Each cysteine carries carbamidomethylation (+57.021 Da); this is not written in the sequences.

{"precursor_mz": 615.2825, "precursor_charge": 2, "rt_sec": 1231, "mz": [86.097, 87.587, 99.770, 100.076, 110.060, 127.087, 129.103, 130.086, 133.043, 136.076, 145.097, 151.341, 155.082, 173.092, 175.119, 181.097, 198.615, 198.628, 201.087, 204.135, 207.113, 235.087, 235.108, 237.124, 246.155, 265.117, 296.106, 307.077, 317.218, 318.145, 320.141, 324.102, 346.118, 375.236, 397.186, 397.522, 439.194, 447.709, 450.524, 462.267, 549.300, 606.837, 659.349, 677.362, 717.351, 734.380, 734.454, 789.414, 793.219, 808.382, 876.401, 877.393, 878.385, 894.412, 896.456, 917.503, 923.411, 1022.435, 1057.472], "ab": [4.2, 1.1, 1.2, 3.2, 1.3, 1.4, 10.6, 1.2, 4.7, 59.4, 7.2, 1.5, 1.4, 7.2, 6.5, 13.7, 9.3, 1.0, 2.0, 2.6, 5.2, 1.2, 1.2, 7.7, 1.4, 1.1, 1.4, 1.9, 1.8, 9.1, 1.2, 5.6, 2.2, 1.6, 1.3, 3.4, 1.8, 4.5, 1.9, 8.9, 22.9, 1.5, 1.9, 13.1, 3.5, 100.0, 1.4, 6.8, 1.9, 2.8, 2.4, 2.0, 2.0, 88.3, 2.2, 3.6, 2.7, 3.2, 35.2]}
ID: ATYCGQSSTVR, 99%
Elemental formula: C49H80N16O19S
Monoisotopic mass: 1228.5506 Da
Precursor mass error: -0.2 ppm
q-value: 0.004
Observed mass: 1228.550 Da
Termini: one end was not made by the enzyme
Order taken from the database: A1-T2, T9-V10
Annotated peaks:
ion	m/z
Imm-C(cam)	133.04
Imm-Y	136.08
a2	145.10
b2-18	155.08
b2	173.09
y1	175.12
internal-TY-28	237.12
internal-TY	265.12
internal-YC-28	296.11
b3-18	318.15
internal-YC	324.10
internal-CGQ	346.12
y3	375.24
y8-17^2+	439.19
y8^2+	447.71
y4	462.27
y5	549.30
y6-18	659.35
y6	677.36
y7-17	717.35
y7	734.38
y8-18	876.40
y8	894.41
y9	1057.47

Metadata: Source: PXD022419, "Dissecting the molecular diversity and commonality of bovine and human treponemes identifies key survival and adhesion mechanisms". Experimental condition: organism: Treponema phagedenis; material: cell pellet. Digestion was done with trypsin. Mass spectrometer: Q Exactive.